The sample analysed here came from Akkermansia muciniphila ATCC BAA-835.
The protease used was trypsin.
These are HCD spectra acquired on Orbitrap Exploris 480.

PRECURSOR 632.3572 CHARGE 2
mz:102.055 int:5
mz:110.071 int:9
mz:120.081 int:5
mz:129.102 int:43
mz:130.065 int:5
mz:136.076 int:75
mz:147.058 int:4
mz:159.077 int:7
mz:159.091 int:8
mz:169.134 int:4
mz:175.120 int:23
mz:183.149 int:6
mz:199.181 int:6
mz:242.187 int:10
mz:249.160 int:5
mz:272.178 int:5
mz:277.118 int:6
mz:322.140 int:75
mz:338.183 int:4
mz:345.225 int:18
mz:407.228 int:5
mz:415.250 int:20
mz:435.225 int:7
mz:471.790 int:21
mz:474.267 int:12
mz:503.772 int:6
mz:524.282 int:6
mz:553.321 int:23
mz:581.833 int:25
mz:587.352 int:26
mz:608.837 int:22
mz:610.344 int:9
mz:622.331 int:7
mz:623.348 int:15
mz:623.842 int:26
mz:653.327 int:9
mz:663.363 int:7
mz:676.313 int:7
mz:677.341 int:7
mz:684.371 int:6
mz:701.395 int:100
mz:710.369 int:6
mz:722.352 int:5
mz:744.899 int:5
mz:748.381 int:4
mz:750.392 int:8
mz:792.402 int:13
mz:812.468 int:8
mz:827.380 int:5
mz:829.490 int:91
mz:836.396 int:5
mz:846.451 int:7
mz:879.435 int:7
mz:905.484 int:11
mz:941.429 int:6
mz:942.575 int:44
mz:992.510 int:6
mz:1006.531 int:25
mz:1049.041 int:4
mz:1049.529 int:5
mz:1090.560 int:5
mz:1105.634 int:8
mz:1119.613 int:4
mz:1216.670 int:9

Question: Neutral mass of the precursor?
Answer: 1262.700 Da. Working: subtract the proton mass 1.00728 from the m/z, then multiply by 2.

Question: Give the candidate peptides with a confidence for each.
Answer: TGYLKNLEGLR, 99%

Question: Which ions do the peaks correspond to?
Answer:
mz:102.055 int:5 [immonium E]
mz:110.071 int:9 [n/a]
mz:120.081 int:5 [n/a]
mz:129.102 int:43 [n/a]
mz:130.065 int:5 [n/a]
mz:136.076 int:75 [immonium Y]
mz:147.058 int:4 [n/a]
mz:159.077 int:7 [b2]
mz:159.091 int:8 [n/a]
mz:169.134 int:4 [n/a]
mz:175.120 int:23 [y1]
mz:183.149 int:6 [n/a]
mz:199.181 int:6 [n/a]
mz:242.187 int:10 [int(LK)]
mz:249.160 int:5 [n/a]
mz:272.178 int:5 [n/a]
mz:277.118 int:6 [n/a]
mz:322.140 int:75 [b3]
mz:338.183 int:4 [n/a]
mz:345.225 int:18 [y3]
mz:407.228 int:5 [a4]
mz:415.250 int:20 [y7++]
mz:435.225 int:7 [b4]
mz:471.790 int:21 [y8++]
mz:474.267 int:12 [y4]
mz:503.772 int:6 [n/a]
mz:524.282 int:6 [n/a]
mz:553.321 int:23 [y9++]
mz:581.833 int:25 [y10++]
mz:587.352 int:26 [y5]
mz:608.837 int:22 [n/a]
mz:610.344 int:9 [n/a]
mz:622.331 int:7 [n/a]
mz:623.348 int:15 [prec-H2O++]
mz:623.842 int:26 [prec-NH3++]
mz:653.327 int:9 [n/a]
mz:663.363 int:7 [n/a]
mz:676.313 int:7 [n/a]
mz:677.341 int:7 [n/a]
mz:684.371 int:6 [y6-NH3]
mz:701.395 int:100 [y6]
mz:710.369 int:6 [n/a]
mz:722.352 int:5 [n/a]
mz:744.899 int:5 [n/a]
mz:748.381 int:4 [n/a]
mz:750.392 int:8 [n/a]
mz:792.402 int:13 [n/a]
mz:812.468 int:8 [y7-NH3]
mz:827.380 int:5 [n/a]
mz:829.490 int:91 [y7]
mz:836.396 int:5 [n/a]
mz:846.451 int:7 [n/a]
mz:879.435 int:7 [n/a]
mz:905.484 int:11 [n/a]
mz:941.429 int:6 [n/a]
mz:942.575 int:44 [y8]
mz:992.510 int:6 [n/a]
mz:1006.531 int:25 [n/a]
mz:1049.041 int:4 [n/a]
mz:1049.529 int:5 [n/a]
mz:1090.560 int:5 [n/a]
mz:1105.634 int:8 [y9]
mz:1119.613 int:4 [n/a]
mz:1216.670 int:9 [n/a]

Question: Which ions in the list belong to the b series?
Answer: b2, b3 and b4.

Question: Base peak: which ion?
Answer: m/z 701.395 represents y6, namely the last 6 residues (NLEGLR), charge 1+.

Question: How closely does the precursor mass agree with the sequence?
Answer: The calculated m/z equals 632.3564; accordingly, the error equals +1.2 ppm.